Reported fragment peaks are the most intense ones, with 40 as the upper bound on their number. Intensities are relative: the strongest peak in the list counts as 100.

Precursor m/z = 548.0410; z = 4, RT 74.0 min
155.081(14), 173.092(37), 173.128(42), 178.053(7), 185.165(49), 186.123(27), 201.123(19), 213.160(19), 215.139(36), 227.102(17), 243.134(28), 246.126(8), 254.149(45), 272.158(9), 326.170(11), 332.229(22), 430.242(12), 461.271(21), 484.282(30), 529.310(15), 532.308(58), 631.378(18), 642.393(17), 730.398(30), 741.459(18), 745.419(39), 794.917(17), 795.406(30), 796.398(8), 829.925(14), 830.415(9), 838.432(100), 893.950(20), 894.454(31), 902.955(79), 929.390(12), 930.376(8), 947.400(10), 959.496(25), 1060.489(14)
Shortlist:
  ATVLESEGTRESAINVAEGKK (confidence 0.99)
Precursor error: +0.6 ppm
Share of listed intensity explained: 78%
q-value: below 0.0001
Order taken from the database: A1-T2, G8-I14, G19-K21
Identified fragments:
m/z 332.229: y3 +GKK
m/z 461.271: y4 +E
m/z 532.308: y5 +A
m/z 631.378: y6 +V
m/z 745.419: y7 +N
m/z 730.398: y14²⁺
m/z 794.917: y15²⁺ +E
m/z 838.432: y16²⁺ +S
m/z 902.955: y17²⁺ +E
m/z 959.496: y18²⁺ +L
m/z 173.092: b2 +AT
m/z 272.158: b3 +V
m/z 829.925: y16-NH3²⁺
m/z 893.950: y17-H2O²⁺
m/z 155.081: b2-H2O
m/z 254.149: b3-H2O
m/z 173.128: TV-CO internal
m/z 185.165: VL-CO internal
m/z 186.123: GK internal
m/z 201.123: TV internal
m/z 213.160: VL internal
m/z 215.139: LE-CO internal
m/z 243.134: LE internal
m/z 894.454: y17-H2O²⁺ 13C

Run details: Organisms in this study: Homo sapiens and Mus musculus. Protein digestion was performed with trypsin. What were the spectra measured on? Q Exactive.